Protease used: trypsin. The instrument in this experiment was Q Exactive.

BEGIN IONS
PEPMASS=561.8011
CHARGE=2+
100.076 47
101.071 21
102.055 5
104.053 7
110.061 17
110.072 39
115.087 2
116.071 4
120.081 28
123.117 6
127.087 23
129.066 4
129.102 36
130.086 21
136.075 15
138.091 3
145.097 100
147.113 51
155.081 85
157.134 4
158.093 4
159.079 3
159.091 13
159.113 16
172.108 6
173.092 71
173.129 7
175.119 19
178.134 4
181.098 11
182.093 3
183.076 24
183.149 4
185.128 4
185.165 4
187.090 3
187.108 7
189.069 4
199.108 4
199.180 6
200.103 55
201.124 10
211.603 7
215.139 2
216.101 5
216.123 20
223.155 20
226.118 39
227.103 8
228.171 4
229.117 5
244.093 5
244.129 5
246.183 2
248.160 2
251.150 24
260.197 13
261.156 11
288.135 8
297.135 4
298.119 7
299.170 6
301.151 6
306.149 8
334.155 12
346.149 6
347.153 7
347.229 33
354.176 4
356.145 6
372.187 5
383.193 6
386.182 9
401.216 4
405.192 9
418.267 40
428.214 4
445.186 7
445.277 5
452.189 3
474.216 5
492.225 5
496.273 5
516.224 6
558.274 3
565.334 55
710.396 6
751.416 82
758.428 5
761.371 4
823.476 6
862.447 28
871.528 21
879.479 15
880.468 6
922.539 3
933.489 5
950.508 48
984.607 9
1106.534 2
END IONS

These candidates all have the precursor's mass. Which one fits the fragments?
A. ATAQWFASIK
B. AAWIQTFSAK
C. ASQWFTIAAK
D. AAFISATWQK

Choice A (ATAQWFASIK). Matches among the b and y ions: 12 for A, 1 for B, 2 for C and 1 for D.

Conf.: 99%
Fragment assignments: 145.097: a2 | 155.081: b2-H2O | 751.416: y6 | 173.092: b2 | 200.103: int(AQ) | 565.334: y5 | 147.113: y1 | 950.508: y8 | 418.267: y4 | 226.118: b3-H2O | 129.102: y1-H2O | 347.229: y3 | 120.081: imm(F) | 862.447: y7-NH3 | 130.086: y1-NH3 | 101.071: imm(Q) | 879.479: y7 | 159.091: imm(W) | 260.197: y2 | 334.155: int(WF) | 201.124: int(SI) | 405.192: int(WFA) | 386.182: int(AQW) | 173.129: int(SI-CO) | 301.151: int(TAQ) | 172.108: int(AQ-CO) | 492.225: int(WFAS) | 933.489: y8-NH3 | 372.187: b4 | 244.129: b3 | 354.176: b4-H2O | 558.274: b5